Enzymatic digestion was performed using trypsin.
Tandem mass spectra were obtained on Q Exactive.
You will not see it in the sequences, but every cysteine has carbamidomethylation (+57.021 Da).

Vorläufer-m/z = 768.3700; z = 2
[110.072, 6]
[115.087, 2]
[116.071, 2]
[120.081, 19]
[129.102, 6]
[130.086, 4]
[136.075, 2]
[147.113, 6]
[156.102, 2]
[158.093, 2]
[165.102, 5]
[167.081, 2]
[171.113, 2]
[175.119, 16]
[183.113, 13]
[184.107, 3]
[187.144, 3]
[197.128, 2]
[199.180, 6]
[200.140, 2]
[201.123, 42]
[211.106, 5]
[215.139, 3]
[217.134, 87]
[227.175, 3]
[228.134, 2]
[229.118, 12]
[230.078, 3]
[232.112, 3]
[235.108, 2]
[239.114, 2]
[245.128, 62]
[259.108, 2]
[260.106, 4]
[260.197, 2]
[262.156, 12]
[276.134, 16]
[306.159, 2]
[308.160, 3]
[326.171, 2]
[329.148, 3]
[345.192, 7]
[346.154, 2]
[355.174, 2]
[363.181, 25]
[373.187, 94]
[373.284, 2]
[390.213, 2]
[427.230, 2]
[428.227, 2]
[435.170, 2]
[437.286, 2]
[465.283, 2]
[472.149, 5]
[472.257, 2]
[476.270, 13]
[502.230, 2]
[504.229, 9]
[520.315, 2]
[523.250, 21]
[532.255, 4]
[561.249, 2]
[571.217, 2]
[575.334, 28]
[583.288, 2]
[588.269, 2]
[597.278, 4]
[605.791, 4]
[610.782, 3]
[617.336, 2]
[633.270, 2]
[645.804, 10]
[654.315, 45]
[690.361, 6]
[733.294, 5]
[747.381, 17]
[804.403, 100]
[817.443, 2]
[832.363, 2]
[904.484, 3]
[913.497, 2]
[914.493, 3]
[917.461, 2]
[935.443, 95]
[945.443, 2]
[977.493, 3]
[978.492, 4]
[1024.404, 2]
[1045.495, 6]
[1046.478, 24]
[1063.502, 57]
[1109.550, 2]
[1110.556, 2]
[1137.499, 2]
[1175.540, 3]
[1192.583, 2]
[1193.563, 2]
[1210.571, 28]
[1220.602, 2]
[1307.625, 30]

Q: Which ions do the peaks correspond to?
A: 175.119 [y(1) +R]; 306.159 [y(2) +M]; 363.181 [y(3) +G]; 575.334 [y(5) +VI]; 690.361 [y(6) +D]; 747.381 [y(7) +G]; 804.403 [y(8) +G]; 935.443 [y(9) +M]; 1063.502 [y(10) +Q]; 532.255 [y(10)^2]; 1210.571 [y(11) +F]; 605.791 [y(11)^2]; 1307.625 [y(12) +P]; 654.315 [y(12)^2]; 229.118 [b(2) +EV]; 326.171 [b(3) +P]; 158.093 [y(1)-NH3]; 346.154 [y(3)-NH3]; 1045.495 [y(10)-H2O]; 1046.478 [y(10)-NH3]; 523.250 [y(10)-H2O^2]; 597.278 [y(11)-NH3^2]; 645.804 [y(12)-NH3^2]; 211.106 [b(2)-H2O]; 308.160 [b(3)-H2O]; 583.288 [b(5)-H2O]; 201.123 [a(2)]; 171.113 [int IG]; 197.128 [int VP]; 217.134 [int PF-CO]; 230.078 [int GGD]; 232.112 [int QM-CO]; 245.128 [int PF]; 260.106 [int QM]; 276.134 [int FQ]; 329.148 [int GGDV]; 373.187 [int PFQ]; 472.257 [int VPFQ]; 504.229 [int PFQM]; 561.249 [int PFQMG]; 120.081 [imm(F)]

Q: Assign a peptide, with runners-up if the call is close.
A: EVPFQMGGDVIGMR [0.99]

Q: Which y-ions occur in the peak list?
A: y1, y2, y3, y5, y6, y7, y8, y9, y10, y11 and y12.

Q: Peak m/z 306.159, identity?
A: m/z 306.159 is y(2): the last 2 residues (MR), charge 1+.

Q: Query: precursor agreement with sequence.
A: The theoretical m/z is 768.3709, which gives an error of -1.2 ppm.

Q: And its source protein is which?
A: DAGKc domain-containing protein (MXAN_7193, Q1CWB7), residues 303 to 316.